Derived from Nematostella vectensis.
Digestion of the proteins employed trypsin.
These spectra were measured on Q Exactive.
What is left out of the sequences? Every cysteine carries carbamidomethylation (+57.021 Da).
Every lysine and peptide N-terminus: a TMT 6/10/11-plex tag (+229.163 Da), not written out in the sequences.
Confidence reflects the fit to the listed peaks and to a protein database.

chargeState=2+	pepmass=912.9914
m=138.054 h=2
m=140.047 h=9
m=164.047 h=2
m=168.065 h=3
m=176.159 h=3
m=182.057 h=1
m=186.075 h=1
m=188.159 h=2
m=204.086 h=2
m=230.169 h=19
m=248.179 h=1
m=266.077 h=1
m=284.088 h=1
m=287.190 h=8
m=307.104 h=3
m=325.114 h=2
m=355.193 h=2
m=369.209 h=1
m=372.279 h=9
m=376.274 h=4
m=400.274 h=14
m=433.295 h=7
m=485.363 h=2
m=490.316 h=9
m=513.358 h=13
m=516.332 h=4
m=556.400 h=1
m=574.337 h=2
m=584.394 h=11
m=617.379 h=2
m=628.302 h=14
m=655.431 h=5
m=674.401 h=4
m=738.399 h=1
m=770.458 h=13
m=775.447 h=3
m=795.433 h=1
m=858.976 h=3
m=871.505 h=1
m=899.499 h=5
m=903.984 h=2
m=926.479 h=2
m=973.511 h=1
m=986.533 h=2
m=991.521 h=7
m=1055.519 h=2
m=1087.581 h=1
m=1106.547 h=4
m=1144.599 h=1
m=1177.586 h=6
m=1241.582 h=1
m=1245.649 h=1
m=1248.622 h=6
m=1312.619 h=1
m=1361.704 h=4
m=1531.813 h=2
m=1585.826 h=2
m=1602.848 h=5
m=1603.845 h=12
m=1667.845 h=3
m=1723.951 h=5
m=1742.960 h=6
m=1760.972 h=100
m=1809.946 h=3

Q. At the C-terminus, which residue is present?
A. Lysine, K.

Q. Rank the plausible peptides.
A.
1. GILAADESTGTM[Oxidation]GK (99%)

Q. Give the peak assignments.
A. 230.17 -> cleaved tag | 287.19 -> b1 | 372.28 -> a2 | 376.27 -> y1 | 400.27 -> b2 | 433.30 -> y2 | 485.36 -> a3 | 513.36 -> b3 | 516.33 -> y3-CH4SO | 556.40 -> a4 | 584.39 -> b4 | 617.38 -> y4-CH4SO | 655.43 -> b5 | 674.40 -> y5-CH4SO | 738.40 -> y5 | 770.46 -> b6 | 775.45 -> y6-CH4SO | 871.51 -> a7 | 899.50 -> b7 | 903.98 -> p-H2O++ | 926.48 -> y7 | 986.53 -> b8 | 991.52 -> y8-CH4SO | 1055.52 -> y8 | 1087.58 -> b9 | 1106.55 -> y9-CH4SO | 1144.60 -> b10 | 1177.59 -> y10-CH4SO | 1241.58 -> y10 | 1245.65 -> b11 | 1248.62 -> y11-CH4SO | 1312.62 -> y11 | 1361.70 -> y12-CH4SO

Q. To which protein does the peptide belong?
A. Fructose-bisphosphate aldolase (NEMVEDRAFT_v1g244812, A7SF13), residues 26 to 39.

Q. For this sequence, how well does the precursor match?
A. The calculated m/z is 912.9925, so the error is -1.2 ppm.

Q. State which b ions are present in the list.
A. b1, b2, b3, b4, b5, b6, b7, b8, b9, b10 and b11.

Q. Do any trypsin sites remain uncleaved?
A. Zero.